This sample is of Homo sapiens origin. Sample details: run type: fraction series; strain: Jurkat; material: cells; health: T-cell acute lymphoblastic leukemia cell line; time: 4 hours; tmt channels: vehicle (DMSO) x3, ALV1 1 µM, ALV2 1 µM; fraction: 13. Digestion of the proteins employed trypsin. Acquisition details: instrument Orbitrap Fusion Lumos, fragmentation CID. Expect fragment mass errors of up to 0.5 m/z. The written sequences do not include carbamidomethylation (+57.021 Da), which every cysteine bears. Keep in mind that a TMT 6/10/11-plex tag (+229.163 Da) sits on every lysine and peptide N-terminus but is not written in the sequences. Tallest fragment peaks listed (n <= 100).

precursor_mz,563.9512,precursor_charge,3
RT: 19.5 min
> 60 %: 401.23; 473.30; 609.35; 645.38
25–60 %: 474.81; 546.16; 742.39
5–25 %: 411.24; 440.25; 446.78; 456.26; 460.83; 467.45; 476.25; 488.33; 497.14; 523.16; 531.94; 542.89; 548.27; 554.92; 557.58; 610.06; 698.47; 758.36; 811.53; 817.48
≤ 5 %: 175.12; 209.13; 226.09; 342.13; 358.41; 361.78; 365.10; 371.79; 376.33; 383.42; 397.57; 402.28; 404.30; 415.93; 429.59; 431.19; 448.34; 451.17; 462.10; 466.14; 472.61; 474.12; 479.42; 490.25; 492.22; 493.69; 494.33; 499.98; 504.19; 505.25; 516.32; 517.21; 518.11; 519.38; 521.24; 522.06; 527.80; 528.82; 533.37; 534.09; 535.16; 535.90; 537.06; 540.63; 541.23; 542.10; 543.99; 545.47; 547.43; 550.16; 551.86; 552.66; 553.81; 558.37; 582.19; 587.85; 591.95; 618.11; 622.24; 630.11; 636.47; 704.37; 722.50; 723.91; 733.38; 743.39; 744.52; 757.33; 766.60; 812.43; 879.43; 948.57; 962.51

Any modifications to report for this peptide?
Nope.

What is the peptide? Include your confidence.
QDPQLHPEDPER, almost certain

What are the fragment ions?
645.38	y5
609.35	y10²⁺
473.30	b2
401.23	y3
742.39	y6
474.81	b6²⁺
811.53	b5
758.36	b11²⁺
523.16	b7²⁺
698.47	b4
440.25	y7²⁺
456.26	b2-NH3
948.57	b6
879.43	y7
516.32	y4
371.79	y6²⁺
743.39	y6 13C
175.12	y1
402.28	y3 13C
474.12	b2 13C
812.43	b5 13C
517.21	y4 13C